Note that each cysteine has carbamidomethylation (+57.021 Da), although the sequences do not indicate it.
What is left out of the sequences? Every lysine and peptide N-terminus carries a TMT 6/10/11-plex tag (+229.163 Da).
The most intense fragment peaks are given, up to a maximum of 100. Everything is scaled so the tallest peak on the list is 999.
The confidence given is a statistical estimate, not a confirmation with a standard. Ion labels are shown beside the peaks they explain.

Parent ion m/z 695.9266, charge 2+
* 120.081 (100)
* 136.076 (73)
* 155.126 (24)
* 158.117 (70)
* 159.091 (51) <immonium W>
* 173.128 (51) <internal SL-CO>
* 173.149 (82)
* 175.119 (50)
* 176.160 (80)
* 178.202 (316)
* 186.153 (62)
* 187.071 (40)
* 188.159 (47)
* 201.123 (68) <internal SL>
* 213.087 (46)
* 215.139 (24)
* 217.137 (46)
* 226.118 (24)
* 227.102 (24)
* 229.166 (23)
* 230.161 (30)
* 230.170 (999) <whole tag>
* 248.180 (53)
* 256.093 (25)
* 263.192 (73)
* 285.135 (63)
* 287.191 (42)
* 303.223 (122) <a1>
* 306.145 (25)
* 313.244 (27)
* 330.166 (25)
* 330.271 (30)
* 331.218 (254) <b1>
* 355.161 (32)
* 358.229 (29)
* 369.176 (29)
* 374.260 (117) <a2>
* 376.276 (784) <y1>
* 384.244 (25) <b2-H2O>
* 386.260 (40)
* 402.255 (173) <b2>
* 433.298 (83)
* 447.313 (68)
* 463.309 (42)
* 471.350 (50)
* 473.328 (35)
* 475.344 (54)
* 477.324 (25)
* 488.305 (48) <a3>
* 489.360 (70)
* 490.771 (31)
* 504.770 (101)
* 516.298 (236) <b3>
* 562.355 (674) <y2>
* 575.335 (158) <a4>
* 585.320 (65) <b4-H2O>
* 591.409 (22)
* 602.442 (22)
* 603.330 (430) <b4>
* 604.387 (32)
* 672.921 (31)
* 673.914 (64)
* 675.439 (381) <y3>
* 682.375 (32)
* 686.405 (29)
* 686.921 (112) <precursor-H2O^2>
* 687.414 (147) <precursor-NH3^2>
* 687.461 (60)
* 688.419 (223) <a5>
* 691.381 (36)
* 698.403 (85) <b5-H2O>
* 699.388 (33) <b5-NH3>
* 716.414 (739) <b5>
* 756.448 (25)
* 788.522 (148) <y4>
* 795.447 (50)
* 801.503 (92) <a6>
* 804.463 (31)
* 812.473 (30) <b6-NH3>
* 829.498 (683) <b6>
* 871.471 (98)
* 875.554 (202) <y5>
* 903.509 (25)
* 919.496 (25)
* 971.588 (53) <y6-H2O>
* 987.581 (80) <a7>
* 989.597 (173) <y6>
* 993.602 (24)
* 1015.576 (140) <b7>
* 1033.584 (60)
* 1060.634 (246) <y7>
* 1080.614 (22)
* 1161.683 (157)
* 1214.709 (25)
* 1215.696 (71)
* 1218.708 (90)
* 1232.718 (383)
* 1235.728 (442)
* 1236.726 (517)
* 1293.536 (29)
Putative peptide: TANSLLWK
Match probability: 99%
PTMs: only the fixed ones
Theoretical neutral mass: 1389.8386 Da
Error: +0.0 ppm
Share of listed intensity explained: 63%

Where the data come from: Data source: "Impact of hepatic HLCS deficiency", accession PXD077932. The sample is from Mus musculus. Recorded for this sample: run type: fraction series; material: liver; genotype: Hlcs floxed; time: 24 h fasted; tmt mix: eGFP-injected control and iCre-injected Hlcs liver knockout; fraction: 24. Proteolytic enzyme: trypsin. The fragmentation method was HCD, and the measurements were made on Orbitrap Fusion Lumos.